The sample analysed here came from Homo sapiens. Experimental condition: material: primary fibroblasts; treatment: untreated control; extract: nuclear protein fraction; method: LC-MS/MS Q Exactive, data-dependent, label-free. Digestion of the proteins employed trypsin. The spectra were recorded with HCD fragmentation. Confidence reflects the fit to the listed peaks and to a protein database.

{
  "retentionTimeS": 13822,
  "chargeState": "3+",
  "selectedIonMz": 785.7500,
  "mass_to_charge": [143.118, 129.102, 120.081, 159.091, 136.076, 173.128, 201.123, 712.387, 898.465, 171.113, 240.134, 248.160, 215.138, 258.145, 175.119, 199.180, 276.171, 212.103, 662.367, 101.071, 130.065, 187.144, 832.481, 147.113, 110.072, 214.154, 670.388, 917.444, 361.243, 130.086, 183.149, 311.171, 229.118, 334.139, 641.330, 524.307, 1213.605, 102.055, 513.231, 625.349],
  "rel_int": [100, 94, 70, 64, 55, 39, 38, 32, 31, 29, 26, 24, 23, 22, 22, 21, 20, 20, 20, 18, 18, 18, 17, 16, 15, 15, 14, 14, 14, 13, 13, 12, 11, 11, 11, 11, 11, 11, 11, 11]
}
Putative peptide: GISLFKWPNVSDIWSTYLTK (very high, 99%)
Modified residues: none
Calculated mass: 2354.2311 Da
Mass error: -1.2 ppm
Matched intensity: 79%
Protein: Pre-mRNA-splicing factor SYF1 (XAB2, Q9HCS7)
Taxon: Homo sapiens
Order taken from the database: G1-I2, L4-V10, S11-I13
Fragment assignments:
a2	143.12
y1-H2O	129.10
Imm-F	120.08
Imm-W	159.09
Imm-Y	136.08
internal-IS-CO	173.13
internal-IS	201.12
y6	712.39
y7	898.47
b2	171.11
b3-H2O	240.13
y2	248.16
internal-LT	215.14
b3	258.15
internal-FK	276.17
internal-PN	212.10
internal-LT-CO	187.14
y1	147.11
y3	361.24
y1-NH3	130.09
internal-PNV	311.17
internal-DI	229.12
y4	524.31
y10	1213.61
internal-PNVSD	513.23
y5	625.35